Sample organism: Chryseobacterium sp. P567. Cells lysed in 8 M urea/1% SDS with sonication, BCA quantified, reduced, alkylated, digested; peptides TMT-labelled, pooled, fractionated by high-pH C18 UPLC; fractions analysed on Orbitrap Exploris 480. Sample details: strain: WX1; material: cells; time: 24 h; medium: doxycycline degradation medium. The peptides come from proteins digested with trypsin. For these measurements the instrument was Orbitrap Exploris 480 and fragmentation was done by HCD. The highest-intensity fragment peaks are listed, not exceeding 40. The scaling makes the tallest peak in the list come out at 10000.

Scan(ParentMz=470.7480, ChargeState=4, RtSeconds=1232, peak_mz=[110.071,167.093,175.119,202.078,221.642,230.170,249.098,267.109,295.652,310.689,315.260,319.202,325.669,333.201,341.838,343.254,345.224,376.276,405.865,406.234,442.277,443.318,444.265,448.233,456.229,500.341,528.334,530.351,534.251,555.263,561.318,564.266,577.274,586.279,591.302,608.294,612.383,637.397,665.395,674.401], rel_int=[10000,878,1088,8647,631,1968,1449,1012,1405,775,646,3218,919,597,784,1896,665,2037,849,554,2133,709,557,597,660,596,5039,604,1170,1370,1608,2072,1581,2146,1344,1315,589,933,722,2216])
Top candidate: (+229.16)-LQGHPTTHEGLPGIR and a potassium ion in place of a proton (+37.956 Da), position not fixed by the fragments
Confidence: probable
Could also be: none
Neutral mass: 1878.963 Da
Ions assigned:
* 175.119 = y1
* 345.224 = y3
* 442.277 = y4
* 221.642 = y4++
* 612.383 = y6
* 608.294 = y11++
* 405.865 = y11+++
* 343.254 = b1
* 528.334 = b3
* 665.395 = b4
* 333.201 = b4++
* 315.260 = a1
* 443.318 = a2
* 500.341 = a3
* 637.397 = a4
* 110.071 = immonium H
* 230.170 = cleaved tag